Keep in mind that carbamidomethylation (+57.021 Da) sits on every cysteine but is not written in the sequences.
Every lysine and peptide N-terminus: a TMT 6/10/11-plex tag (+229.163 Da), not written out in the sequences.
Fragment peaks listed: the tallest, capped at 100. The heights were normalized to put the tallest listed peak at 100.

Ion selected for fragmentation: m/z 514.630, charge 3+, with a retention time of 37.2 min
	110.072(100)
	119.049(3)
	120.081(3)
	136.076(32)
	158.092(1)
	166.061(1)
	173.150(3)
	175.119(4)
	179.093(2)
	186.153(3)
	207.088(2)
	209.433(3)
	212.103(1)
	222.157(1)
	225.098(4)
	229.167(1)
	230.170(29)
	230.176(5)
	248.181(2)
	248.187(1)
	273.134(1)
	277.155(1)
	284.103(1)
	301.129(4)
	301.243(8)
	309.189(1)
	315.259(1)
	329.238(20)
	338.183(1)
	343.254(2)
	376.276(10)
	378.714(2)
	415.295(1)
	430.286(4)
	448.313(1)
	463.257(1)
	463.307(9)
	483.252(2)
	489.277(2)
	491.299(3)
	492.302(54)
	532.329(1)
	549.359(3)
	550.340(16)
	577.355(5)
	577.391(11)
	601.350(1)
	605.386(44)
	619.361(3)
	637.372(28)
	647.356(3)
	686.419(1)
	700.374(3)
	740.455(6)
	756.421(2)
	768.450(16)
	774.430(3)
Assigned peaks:
| m/z | ion |
|---|---|
| 110.072 | Imm-H |
| 136.076 | Imm-Y |
| 207.088 | HS-H2O internal |
| 225.098 | HS internal |
| 230.170 | cleaved tag |
| 273.134 | YH-CO internal |
| 277.155 | YI internal |
| 301.129 | YH internal |
| 301.243 | a1 |
| 329.238 | b1 |
| 376.276 | y1 |
| 378.714 | y5-H2O++ |
| 463.307 | y2 |
| 492.302 | b2 |
| 532.329 | y3-H2O |
| 550.340 | y3 |
| 577.391 | a3 |
| 605.386 | b3 |
| 619.361 | y4-H2O |
| 637.372 | y4 |
| 740.455 | a4 |
| 756.421 | y5-H2O |
| 768.450 | b4 |
| 774.430 | y5 |
Best match: VYIYHSSSK, 0.99
Modified residues: only the fixed ones; Molecular formula: C66[13C]8H114N14[15N]2O19; Monoisotopic mass: 1540.8655 Da; Matched intensity: 85%; Backbone bonds with an ion: 8 of 8; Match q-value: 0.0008; From protein: Integrin alpha-3 (ITGA3, P26006); Organism: Homo sapiens; Neutral mass: 1540.868 Da

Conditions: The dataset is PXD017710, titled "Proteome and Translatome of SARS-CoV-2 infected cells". The material is from Homo sapiens. Conditions of this sample: run type: fraction series; material: cells; fraction: 8. The protease used was trypsin. Run on Q Exactive HF, fragmented with HCD.